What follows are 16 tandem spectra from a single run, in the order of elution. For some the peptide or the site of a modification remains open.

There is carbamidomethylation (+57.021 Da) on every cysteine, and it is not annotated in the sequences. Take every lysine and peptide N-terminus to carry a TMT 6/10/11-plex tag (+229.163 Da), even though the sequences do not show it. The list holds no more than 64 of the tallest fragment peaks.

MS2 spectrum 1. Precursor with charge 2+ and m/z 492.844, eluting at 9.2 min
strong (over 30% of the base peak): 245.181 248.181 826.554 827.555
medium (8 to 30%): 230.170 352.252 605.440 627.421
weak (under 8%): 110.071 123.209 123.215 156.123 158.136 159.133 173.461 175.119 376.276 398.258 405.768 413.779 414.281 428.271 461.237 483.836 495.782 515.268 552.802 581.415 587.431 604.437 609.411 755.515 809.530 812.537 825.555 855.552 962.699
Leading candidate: unidentified

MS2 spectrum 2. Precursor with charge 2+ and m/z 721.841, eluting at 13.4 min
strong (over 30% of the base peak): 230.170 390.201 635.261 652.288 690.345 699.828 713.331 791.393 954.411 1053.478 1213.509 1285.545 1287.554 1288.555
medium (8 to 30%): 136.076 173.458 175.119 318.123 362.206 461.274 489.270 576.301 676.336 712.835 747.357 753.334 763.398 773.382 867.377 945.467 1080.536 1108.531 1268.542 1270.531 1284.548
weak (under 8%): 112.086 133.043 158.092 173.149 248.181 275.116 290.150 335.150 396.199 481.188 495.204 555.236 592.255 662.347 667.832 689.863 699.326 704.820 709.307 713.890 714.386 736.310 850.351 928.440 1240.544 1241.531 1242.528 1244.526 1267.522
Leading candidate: CVSNTPGYCR
Confidence: 99%
Could also be: n/a
Elemental formula: C56[13C]4H96N17[15N]O19S2
Fragment matches:
* 175.12 = y1
* 335.15 = y2
* 555.24 = y4
* 652.29 = y5
* 753.33 = y6
* 867.38 = y7
* 954.41 = y8
* 1053.48 = y9
* 390.20 = b1
* 489.27 = b2
* 576.30 = b3
* 690.35 = b4
* 791.39 = b5
* 945.47 = b7
* 1108.53 = b8
* 158.09 = y1-17
* 318.12 = y2-17
* 481.19 = y3-17
* 635.26 = y5-17
* 736.31 = y6-17
* 850.35 = y7-17
* 773.38 = b5-18
* 928.44 = b7-17
* 362.21 = a1
* 461.27 = a2
* 662.35 = a4
* 763.40 = a5
* 1080.54 = a8
* 712.84 = precursor-18^2+
* 713.33 = precursor-17^2+
* 112.09 = Imm-R-17
* 133.04 = Imm-C(cam)
* 136.08 = Imm-Y
* 230.17 = intact tag

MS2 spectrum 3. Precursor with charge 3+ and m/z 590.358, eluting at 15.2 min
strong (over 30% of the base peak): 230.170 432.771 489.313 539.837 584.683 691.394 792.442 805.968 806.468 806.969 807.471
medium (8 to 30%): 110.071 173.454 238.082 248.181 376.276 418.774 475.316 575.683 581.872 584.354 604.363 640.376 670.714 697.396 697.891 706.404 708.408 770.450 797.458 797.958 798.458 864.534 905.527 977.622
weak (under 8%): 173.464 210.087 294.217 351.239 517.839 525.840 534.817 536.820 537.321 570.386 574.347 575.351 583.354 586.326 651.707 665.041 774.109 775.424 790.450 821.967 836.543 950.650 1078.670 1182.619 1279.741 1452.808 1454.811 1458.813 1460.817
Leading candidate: KGGYITSNNK
Confidence: 99%
Could also be: n/a
Elemental formula: C70[13C]12H136N17[15N]3O22
Fragment matches:
* 376.28 = y1
* 604.36 = y3
* 691.39 = y4
* 792.44 = y5
* 905.53 = y6
* 294.22 = b1^2+
* 351.24 = b3^2+
* 864.53 = b4
* 432.77 = b4^2+
* 977.62 = b5
* 489.31 = b5^2+
* 1078.67 = b6
* 539.84 = b6^2+
* 583.35 = b7^2+
* 1279.74 = b8
* 640.38 = b8^2+
* 697.40 = b9^2+
* 574.35 = b7-18^2+
* 836.54 = a4
* 584.35 = precursor-18^3+
* 584.68 = precursor-17^3+
* 230.17 = intact tag
* 697.89 = b9^2+ isotope

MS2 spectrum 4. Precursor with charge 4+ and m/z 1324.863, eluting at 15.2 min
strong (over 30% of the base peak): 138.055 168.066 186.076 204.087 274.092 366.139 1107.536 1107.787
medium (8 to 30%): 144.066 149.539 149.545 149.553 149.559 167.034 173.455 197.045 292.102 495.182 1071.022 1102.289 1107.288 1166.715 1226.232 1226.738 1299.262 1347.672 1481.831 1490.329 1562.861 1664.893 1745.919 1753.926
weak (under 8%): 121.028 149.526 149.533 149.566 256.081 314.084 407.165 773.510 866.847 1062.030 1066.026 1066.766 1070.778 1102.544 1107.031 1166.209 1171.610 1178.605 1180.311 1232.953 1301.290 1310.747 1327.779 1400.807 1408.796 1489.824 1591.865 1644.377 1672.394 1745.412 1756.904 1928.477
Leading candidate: none found

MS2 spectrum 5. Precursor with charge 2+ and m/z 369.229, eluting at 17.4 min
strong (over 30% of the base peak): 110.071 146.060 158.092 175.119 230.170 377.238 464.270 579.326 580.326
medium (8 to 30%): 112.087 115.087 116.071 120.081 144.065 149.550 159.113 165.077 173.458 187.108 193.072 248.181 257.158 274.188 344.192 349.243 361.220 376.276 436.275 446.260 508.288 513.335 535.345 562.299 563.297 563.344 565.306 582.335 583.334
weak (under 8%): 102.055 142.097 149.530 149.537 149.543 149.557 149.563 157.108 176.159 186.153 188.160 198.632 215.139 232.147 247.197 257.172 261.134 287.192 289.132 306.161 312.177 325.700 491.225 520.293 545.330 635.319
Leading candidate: unassigned

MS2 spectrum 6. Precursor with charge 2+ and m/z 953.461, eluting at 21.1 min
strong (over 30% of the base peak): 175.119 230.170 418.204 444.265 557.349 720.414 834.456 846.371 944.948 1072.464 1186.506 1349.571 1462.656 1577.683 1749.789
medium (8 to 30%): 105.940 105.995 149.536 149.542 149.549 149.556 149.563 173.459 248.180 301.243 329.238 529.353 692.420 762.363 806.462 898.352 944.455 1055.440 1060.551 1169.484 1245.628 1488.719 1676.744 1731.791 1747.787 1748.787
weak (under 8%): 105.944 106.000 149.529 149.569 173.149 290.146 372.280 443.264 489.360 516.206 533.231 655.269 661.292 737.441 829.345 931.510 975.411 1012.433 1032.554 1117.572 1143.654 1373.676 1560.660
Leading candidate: VDLYNPEGQQDQDR
Confidence: 99%
Could also be: n/a
Elemental formula: C77[13C]4H125N22[15N]O30
Fragment matches:
* 175.12 = y1
* 290.15 = y2
* 418.20 = y3
* 533.23 = y4
* 661.29 = y5
* 846.37 = y7
* 975.41 = y8
* 1072.46 = y9
* 1186.51 = y10
* 1349.57 = y11
* 1462.66 = y12
* 1577.68 = y13
* 329.24 = b1
* 444.27 = b2
* 557.35 = b3
* 720.41 = b4
* 834.46 = b5
* 931.51 = b6
* 1060.55 = b7
* 1117.57 = b8
* 1245.63 = b9
* 1488.72 = b11
* 1731.79 = b13
* 516.21 = y4-17
* 829.35 = y7-17
* 1055.44 = y9-17
* 1169.48 = y10-17
* 1560.66 = y13-17
* 301.24 = a1
* 529.35 = a3
* 692.42 = a4
* 806.46 = a5
* 1032.55 = a7
* 944.46 = precursor-18^2+
* 944.95 = precursor-17^2+
* 655.27 = PEGQQD internal
* 230.17 = intact tag

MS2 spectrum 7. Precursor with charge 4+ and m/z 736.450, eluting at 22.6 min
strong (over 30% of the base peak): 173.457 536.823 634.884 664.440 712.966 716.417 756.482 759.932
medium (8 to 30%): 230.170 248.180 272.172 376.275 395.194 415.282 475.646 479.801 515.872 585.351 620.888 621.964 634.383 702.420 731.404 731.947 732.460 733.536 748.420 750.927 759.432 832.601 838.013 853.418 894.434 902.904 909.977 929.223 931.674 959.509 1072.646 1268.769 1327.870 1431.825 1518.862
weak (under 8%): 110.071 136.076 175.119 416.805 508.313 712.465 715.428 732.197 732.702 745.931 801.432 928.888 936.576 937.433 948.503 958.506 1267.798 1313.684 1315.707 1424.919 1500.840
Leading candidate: KLEEGGPVYSPPAEVVVKK
Confidence: 99%
Could also be: n/a
Elemental formula: C125[13C]16H232N26[15N]4O36
Fragment matches:
* 376.28 = y1
* 733.54 = y2
* 832.60 = y3
* 416.81 = y3^2+
* 931.67 = y4
* 515.87 = y5^2+
* 1327.87 = y8
* 664.44 = y8^2+
* 1424.92 = y9
* 712.97 = y9^2+
* 475.65 = y9^3+
* 756.48 = y10^2+
* 838.01 = y11^2+
* 748.42 = y17^3+
* 415.28 = b3^2+
* 479.80 = b4^2+
* 508.31 = b5^2+
* 1072.65 = b6
* 536.82 = b6^2+
* 585.35 = b7^2+
* 1268.77 = b8
* 634.88 = b8^2+
* 1431.83 = b9
* 716.42 = b9^2+
* 1518.86 = b10
* 759.93 = b10^2+
* 1500.84 = b10-18
* 750.93 = b10-18^2+
* 948.50 = b14-17^2+
* 731.95 = precursor-18^4+
* 732.20 = precursor-17^4+
* 395.19 = PPAE internal
* 136.08 = Imm-Y
* 230.17 = intact tag

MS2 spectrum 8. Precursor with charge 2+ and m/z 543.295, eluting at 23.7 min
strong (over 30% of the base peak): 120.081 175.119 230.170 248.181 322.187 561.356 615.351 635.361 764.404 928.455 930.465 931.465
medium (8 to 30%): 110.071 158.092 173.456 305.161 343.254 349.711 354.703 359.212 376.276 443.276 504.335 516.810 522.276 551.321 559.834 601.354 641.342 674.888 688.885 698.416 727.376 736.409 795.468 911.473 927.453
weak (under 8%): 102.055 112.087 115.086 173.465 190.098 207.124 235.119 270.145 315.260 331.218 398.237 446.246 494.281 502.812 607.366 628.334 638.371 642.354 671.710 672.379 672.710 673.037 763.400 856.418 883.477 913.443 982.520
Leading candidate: no peptide assigned

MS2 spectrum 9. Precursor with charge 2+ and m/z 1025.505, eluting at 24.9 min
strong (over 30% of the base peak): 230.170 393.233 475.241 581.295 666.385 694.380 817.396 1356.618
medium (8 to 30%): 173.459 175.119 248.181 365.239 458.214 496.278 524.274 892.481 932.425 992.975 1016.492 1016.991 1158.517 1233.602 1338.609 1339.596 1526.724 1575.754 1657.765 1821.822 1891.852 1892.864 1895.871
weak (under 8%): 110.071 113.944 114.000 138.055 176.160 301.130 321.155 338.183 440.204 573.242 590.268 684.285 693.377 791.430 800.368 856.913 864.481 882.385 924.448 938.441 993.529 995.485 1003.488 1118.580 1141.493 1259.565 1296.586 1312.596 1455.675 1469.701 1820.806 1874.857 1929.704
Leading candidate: YMGLPTPEDNLDHYR
Confidence: 99%
Could also be: n/a
Elemental formula: C88[13C]4H137N22[15N]O28S
Fragment matches:
* 175.12 = y1
* 338.18 = y2
* 475.24 = y3
* 590.27 = y4
* 817.40 = y6
* 932.43 = y7
* 1158.52 = y9
* 1259.57 = y10
* 1356.62 = y11
* 1469.70 = y12
* 1526.72 = y13
* 1657.77 = y14
* 393.23 = b1
* 524.27 = b2
* 581.30 = b3
* 694.38 = b4
* 791.43 = b5
* 892.48 = b6
* 1118.58 = b8
* 1233.60 = b9
* 1575.75 = b12
* 856.91 = b13^2+
* 938.44 = b14^2+
* 321.16 = y2-17
* 458.21 = y3-17
* 573.24 = y4-17
* 800.37 = y6-17
* 1141.49 = y9-17
* 1338.61 = y11-18
* 1339.60 = y11-17
* 365.24 = a1
* 496.28 = a2
* 666.39 = a4
* 864.48 = a6
* 1016.49 = precursor-18^2+
* 1016.99 = precursor-17^2+
* 301.13 = HY internal
* 684.29 = PEDNLD internal
* 110.07 = Imm-H
* 230.17 = intact tag

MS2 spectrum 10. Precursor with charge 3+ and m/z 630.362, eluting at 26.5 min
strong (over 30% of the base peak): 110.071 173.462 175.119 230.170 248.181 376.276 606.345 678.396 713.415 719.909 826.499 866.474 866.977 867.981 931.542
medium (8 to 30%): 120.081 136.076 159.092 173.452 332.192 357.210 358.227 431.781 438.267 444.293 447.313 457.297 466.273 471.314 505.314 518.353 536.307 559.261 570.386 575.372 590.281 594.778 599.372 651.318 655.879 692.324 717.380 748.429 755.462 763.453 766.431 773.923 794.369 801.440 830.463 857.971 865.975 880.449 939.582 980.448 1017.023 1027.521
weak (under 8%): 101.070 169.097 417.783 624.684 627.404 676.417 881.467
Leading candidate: QKFFSDVQYLR
Confidence: 99%
Could also be: n/a
Elemental formula: C83[13C]8H139N19[15N]2O22
Fragment matches:
* 175.12 = y1
* 678.40 = y5
* 880.45 = y7
* 1027.52 = y8
* 766.43 = y10^2+
* 358.23 = b1
* 431.78 = b3^2+
* 505.31 = b4^2+
* 606.35 = b6^2+
* 655.88 = b7^2+
* 719.91 = b8^2+
* 801.44 = b9^2+
* 624.68 = precursor-17^3+
* 101.07 = Imm-Q
* 120.08 = Imm-F
* 136.08 = Imm-Y
* 230.17 = intact tag

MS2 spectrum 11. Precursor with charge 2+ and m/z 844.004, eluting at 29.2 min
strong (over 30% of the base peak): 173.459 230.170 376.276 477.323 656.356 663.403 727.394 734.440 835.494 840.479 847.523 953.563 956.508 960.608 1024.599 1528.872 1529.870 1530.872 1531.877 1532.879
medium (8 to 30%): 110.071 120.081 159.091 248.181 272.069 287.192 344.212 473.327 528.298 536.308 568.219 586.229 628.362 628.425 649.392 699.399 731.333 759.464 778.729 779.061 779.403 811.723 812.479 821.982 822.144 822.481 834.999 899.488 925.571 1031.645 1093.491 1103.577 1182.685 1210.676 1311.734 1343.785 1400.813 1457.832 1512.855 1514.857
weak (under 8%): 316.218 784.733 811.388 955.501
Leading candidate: GGPSQALIAWTK
Confidence: 99%
Could also be: n/a
Elemental formula: C72[13C]8H129N17[15N]2O20
Fragment matches:
* 376.28 = y1
* 477.32 = y2
* 663.40 = y3
* 734.44 = y4
* 847.52 = y5
* 960.61 = y6
* 1031.65 = y7
* 1343.79 = y10
* 1400.81 = y11
* 287.19 = b1
* 344.21 = b2
* 528.30 = b4
* 656.36 = b5
* 727.39 = b6
* 840.48 = b7
* 953.56 = b8
* 1024.60 = b9
* 1210.68 = b10
* 1311.73 = b11
* 316.22 = a2
* 628.36 = a5
* 699.40 = a6
* 812.48 = a7
* 925.57 = a8
* 1182.69 = a10
* 835.00 = precursor-18^2+
* 835.49 = precursor-17^2+
* 159.09 = Imm-W
* 230.17 = intact tag

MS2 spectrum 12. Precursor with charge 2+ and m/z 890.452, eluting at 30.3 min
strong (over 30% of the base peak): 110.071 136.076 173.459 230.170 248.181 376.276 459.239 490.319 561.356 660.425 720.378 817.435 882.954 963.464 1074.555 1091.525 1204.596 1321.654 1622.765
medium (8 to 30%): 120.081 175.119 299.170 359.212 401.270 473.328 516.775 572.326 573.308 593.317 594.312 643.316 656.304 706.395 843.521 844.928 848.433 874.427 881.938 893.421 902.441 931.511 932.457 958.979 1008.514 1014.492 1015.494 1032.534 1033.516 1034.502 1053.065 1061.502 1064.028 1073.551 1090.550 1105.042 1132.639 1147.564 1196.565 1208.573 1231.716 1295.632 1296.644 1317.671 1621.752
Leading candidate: NDIFEDAGILCQR
Confidence: 99%
Could also be: n/a
Elemental formula: C73[13C]4H123N20[15N]O25S
Fragment matches:
* 175.12 = y1
* 817.44 = y7
* 932.46 = y8
* 1061.50 = y9
* 1208.57 = y10
* 1321.65 = y11
* 459.24 = b2
* 572.33 = b3
* 848.43 = b5
* 963.46 = b6
* 1034.50 = b7
* 1091.53 = b8
* 1204.60 = b9
* 1317.67 = b10
* 881.94 = precursor-17^2+
* 120.08 = Imm-F
* 230.17 = intact tag

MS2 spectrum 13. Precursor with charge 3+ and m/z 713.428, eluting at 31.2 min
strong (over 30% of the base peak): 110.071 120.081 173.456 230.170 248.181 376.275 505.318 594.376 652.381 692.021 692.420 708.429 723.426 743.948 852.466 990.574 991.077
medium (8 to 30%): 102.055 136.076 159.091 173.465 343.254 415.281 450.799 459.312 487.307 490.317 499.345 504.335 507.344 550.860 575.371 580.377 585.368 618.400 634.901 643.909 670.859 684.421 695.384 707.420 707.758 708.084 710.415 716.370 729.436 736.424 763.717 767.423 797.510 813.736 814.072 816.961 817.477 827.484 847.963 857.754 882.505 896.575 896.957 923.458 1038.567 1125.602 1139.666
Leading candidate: LKEALSSVEAFEK
Confidence: 99%
Could also be: n/a
Elemental formula: C89[13C]12H167N18[15N]3O28
Fragment matches:
* 376.28 = y1
* 505.32 = y2
* 652.38 = y3
* 723.43 = y4
* 852.47 = y5
* 1038.57 = y7
* 1125.60 = y8
* 343.25 = b1
* 415.28 = b3^2+
* 450.80 = b4^2+
* 507.34 = b5^2+
* 550.86 = b6^2+
* 594.38 = b7^2+
* 643.91 = b8^2+
* 708.43 = b9^2+
* 743.95 = b10^2+
* 817.48 = b11^2+
* 487.31 = y2-18
* 585.37 = b7-18^2+
* 634.90 = b8-18^2+
* 707.42 = precursor-18^3+
* 707.76 = precursor-17^3+
* 102.06 = Imm-E
* 120.08 = Imm-F
* 230.17 = intact tag

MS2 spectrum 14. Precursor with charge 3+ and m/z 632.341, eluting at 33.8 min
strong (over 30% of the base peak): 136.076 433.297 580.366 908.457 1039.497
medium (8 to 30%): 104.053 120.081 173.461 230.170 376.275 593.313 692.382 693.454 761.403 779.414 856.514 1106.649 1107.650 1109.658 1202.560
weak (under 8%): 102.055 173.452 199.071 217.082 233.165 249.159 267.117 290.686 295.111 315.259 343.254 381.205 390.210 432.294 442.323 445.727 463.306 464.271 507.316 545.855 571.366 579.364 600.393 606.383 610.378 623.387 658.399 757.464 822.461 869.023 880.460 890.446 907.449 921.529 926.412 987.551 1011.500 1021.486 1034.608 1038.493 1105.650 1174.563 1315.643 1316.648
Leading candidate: SFEVSEMYIFGK
Confidence: 99%
Could also be: n/a
Elemental formula: C83[13C]8H137N15[15N]2O24S
Fragment matches:
* 376.28 = y1
* 433.30 = y2
* 580.37 = y3
* 290.69 = y3^2+
* 693.45 = y4
* 856.51 = y5
* 987.55 = y6
* 464.27 = b2
* 593.31 = b3
* 692.38 = b4
* 779.41 = b5
* 908.46 = b6
* 1039.50 = b7
* 1202.56 = b8
* 1315.64 = b9
* 761.40 = b5-18
* 890.45 = b6-18
* 1021.49 = b7-18
* 880.46 = a6
* 1011.50 = a7
* 1174.56 = a8
* 199.07 = SE-18 internal
* 217.08 = SE internal
* 267.12 = MY-28 internal
* 295.11 = MY internal
* 102.06 = Imm-E
* 104.05 = Imm-M
* 120.08 = Imm-F
* 136.08 = Imm-Y
* 230.17 = intact tag
* 1316.65 = b9 isotope
Apparently also in the isolation window: LVESVMK [z=2] - b2 442.32, y2 507.32, b3 571.37, y3 606.38, b4 658.40, b5 757.46, y5 822.46, y6 921.53

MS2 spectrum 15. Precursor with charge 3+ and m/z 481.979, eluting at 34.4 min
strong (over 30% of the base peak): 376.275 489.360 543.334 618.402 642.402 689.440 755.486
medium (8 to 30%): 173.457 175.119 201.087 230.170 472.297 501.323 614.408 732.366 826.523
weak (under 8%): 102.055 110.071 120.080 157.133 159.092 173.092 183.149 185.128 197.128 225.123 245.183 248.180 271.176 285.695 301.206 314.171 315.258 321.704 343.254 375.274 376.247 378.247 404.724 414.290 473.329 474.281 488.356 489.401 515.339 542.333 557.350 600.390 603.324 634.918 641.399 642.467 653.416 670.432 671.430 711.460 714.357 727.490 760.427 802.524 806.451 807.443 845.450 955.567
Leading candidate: LEAVIAELK
Confidence: 99%
Could also be: n/a
Elemental formula: C61[13C]8H120N12[15N]2O18
Fragment matches:
* 376.28 = y1
* 489.36 = y2
* 245.18 = y2^2+
* 618.40 = y3
* 689.44 = y4
* 802.52 = y5
* 343.25 = b1
* 472.30 = b2
* 543.33 = b3
* 642.40 = b4
* 755.49 = b5
* 826.52 = b6
* 955.57 = b7
* 600.39 = y3-18
* 671.43 = y4-18
* 542.33 = y8-18^2+
* 315.26 = a1
* 515.34 = a3
* 614.41 = a4
* 727.49 = a5
* 157.13 = IA-28 internal
* 173.09 = EA-28 internal
* 185.13 = IA internal
* 201.09 = EA internal
* 314.17 = IAE internal
* 102.06 = Imm-E
* 230.17 = intact tag
Apparently also in the isolation window: ALSPLEEWLR [z=3] - y1 175.12, b2 414.29, y3 474.28, b3 501.32, y4 603.32, b5 711.46, y5 732.37, y6 845.45

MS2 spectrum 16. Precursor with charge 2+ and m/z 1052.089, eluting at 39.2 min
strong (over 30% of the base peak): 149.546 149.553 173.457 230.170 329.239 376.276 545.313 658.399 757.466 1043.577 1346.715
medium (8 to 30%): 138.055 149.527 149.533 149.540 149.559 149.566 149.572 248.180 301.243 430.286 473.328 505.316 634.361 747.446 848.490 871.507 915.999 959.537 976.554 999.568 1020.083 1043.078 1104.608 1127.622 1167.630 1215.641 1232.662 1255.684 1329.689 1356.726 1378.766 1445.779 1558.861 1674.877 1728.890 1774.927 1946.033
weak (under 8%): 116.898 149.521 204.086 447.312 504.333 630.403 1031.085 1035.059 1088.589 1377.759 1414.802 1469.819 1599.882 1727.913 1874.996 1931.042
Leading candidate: VTDLVNQQQTLEEK
Confidence: 99%
Could also be: n/a
Elemental formula: C85[13C]8H157N21[15N]2O31
Fragment matches:
* 376.28 = y1
* 505.32 = y2
* 634.36 = y3
* 747.45 = y4
* 848.49 = y5
* 976.55 = y6
* 1104.61 = y7
* 1232.66 = y8
* 1346.72 = y9
* 1445.78 = y10
* 1558.86 = y11
* 1774.93 = y13
* 329.24 = b1
* 430.29 = b2
* 545.31 = b3
* 658.40 = b4
* 757.47 = b5
* 871.51 = b6
* 999.57 = b7
* 1127.62 = b8
* 1255.68 = b9
* 1356.73 = b10
* 1469.82 = b11
* 1727.91 = b13
* 1215.64 = y8-17
* 1329.69 = y9-17
* 301.24 = a1
* 630.40 = a4
* 1043.08 = precursor-18^2+
* 1043.58 = precursor-17^2+
* 230.17 = intact tag

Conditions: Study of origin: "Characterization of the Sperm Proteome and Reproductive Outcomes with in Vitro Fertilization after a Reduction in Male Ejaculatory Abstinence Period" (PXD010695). Organism: Homo sapiens. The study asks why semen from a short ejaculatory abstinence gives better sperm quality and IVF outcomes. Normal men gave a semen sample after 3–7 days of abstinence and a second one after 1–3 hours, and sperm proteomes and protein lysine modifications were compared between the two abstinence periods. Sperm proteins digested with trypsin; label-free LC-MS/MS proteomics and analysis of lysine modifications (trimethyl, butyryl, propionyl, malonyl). Sample details: material: sperm from semen; clinical group: normal. Enzyme used for proteolysis: trypsin. The instrument was Orbitrap Fusion, and the fragmentation method was HCD.